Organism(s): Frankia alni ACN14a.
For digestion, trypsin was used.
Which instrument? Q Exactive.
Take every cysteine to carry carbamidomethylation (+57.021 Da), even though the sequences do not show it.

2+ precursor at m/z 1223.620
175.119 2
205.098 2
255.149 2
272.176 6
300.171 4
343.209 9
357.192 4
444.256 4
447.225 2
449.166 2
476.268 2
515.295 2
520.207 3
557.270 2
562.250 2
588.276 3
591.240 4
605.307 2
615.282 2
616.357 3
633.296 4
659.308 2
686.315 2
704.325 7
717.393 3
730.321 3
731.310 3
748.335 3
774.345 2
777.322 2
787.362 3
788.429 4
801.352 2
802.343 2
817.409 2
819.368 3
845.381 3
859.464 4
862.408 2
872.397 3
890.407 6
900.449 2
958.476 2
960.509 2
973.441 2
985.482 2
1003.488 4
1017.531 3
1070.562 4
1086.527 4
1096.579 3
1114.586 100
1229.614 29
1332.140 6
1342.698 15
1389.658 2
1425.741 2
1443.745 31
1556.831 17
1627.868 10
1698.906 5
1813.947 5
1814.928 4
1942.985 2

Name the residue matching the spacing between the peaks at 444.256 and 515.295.
Observed difference: 71.039. Matching residue: alanine (A). Residue mass: 71.037.

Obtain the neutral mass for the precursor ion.
Taking the proton mass 1.00728 off the m/z and then multiplying by 2 gives 2445.225 Da.

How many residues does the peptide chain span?
The peptide has 24 residues.

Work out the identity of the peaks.
175.119 (y1) | 205.098 (int(GF)) | 272.176 (a2) | 300.171 (b2) | 343.209 (y3) | 357.192 (b3) | 444.256 (y4) | 447.225 (int(LGFE)) | 449.166 (int(GFED)) | 515.295 (y5) | 717.393 (y7) | 730.321 (b6-H2O) | 748.335 (b6) | 788.429 (y8) | 801.352 (b7-H2O) | 819.368 (b7) | 859.464 (y9) | 862.408 (a8) | 872.397 (b8-H2O) | 890.407 (b8) | 960.509 (y10) | 985.482 (b9-H2O) | 1003.488 (b9) | 1017.531 (y11) | 1086.527 (b10-H2O) | 1096.579 (y12-H2O) | 1114.586 (y12) | 1229.614 (y13) | 1342.698 (y14) | 1425.741 (y15-H2O) | 1443.745 (y15) | 1556.831 (y16) | 1627.868 (y17) | 1698.906 (y18) | 1813.947 (y19) | 1942.985 (y20)

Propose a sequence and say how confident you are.
* WLGFEDAALTIDPGTAATTATPAR, confident

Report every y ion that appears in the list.
y1, y3, y4, y5, y7, y8, y9, y10, y11, y12, y13, y14, y15, y16, y17, y18, y19 and y20.

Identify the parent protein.
Phosphopantetheinyl transferase PptA (FRAAL2312, Q0RNC8), residues 163 to 186.

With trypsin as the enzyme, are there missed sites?
No.

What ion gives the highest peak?
m/z 1114.586 represents y12, namely the last 12 residues (PGTAATTATPAR), charge 1+.